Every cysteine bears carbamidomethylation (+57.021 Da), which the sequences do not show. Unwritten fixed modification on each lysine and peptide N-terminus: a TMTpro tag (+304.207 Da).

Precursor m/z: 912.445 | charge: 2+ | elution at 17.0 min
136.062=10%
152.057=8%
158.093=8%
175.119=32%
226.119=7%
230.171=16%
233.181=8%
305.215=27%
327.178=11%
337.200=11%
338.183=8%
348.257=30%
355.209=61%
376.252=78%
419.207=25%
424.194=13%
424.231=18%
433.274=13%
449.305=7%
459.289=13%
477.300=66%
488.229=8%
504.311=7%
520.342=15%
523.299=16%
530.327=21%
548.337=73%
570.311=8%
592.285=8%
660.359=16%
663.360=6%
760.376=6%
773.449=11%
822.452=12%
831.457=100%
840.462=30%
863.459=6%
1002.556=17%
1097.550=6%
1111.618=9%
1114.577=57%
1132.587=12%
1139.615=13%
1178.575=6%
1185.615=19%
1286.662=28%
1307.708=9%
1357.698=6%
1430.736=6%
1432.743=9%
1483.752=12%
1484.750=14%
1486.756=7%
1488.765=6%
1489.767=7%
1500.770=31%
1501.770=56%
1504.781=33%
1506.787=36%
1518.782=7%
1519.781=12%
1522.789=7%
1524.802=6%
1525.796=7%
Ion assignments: 175.12 = y1 +R | 419.21 = y3 +PM[+15.9949] | 376.25 = b1 +A | 477.30 = b2 +T | 548.34 = b3 +A | 773.45 = b5 +PQ | 1002.56 = b7 +TQ | 1139.62 = b8 +H | 570.31 = b8(2+) | 158.09 = y1-NH3 | 355.21 = y3-CH4SO | 488.23 = y4-H3PO4 | 1178.58 = y10-H3PO4 | 459.29 = b2-H2O | 530.33 = b3-H2O | 1307.71 = b10-H3PO4 | 348.26 = a1 | 449.31 = a2 | 520.34 = a3 | 1111.62 = a8 | 863.46 = precursor-H3PO4(2+) | 592.29 = int(PQTQH) | 305.22 = whole tag
First choice: ATAPQTQHVS[+79.9663]PM[+15.9949]R [99%]
Modifications: phosphorylation on S10 and oxidation on M12 | Elemental formula: C67[13C]7H124N21[15N]2O26PS | Explained intensity: 44% | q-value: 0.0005 | Order taken from the database: P4-Q5, T6-Q7, V9-S10, P11-M12

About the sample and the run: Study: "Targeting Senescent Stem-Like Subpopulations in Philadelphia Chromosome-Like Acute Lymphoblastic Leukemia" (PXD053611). This sample is of Mus musculus origin. Digestion enzyme: trypsin. How were the spectra acquired? On Q Exactive HF, using HCD.